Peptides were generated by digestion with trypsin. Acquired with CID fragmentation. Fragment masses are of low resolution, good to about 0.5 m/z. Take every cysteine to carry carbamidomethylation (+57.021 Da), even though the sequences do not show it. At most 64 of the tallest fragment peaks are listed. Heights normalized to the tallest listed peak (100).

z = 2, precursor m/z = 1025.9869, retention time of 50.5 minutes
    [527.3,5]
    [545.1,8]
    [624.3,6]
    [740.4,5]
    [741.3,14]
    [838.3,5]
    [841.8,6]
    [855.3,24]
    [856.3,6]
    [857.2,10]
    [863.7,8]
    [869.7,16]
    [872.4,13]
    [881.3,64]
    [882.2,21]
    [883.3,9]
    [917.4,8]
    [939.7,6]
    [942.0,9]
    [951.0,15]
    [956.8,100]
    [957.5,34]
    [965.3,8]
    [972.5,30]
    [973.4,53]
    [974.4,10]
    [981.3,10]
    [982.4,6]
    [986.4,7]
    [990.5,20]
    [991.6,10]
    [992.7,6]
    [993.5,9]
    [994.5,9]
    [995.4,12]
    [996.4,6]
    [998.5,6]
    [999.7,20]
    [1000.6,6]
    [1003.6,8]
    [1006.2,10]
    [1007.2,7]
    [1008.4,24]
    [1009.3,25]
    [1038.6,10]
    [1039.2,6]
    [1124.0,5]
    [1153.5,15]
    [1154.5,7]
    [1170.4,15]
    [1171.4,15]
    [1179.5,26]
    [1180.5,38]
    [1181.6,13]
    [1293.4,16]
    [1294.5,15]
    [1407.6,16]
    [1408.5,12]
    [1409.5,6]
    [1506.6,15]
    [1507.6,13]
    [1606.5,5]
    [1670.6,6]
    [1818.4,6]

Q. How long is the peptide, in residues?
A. 19 residues.

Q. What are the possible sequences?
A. {"TACLVVNNPSNPCGSVFSK": "99%"}

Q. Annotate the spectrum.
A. {"881.3": "y8", "1179.5": "y11", "855.3": "b8-NH3", "882.2": "y8 M+1", "1293.4": "y12", "1407.6": "y13", "1170.4": "b11", "1506.6": "y14", "1153.5": "b11-NH3", "1294.5": "y12 M+1", "741.3": "b7-NH3", "872.4": "b8", "1507.6": "y14 M+1", "1408.5": "y13 M+1", "995.4": "y9", "545.1": "b5", "1154.5": "b11-NH3 M+1", "856.3": "b8-NH3 M+1", "624.3": "y6", "1670.6": "b16", "996.4": "y9 M+1", "740.4": "b7-H2O", "527.3": "b5-H2O"}

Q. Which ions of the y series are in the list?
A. y6, y8, y9, y11, y12, y13 and y14.

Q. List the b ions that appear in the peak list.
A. b5, b8, b11 and b16.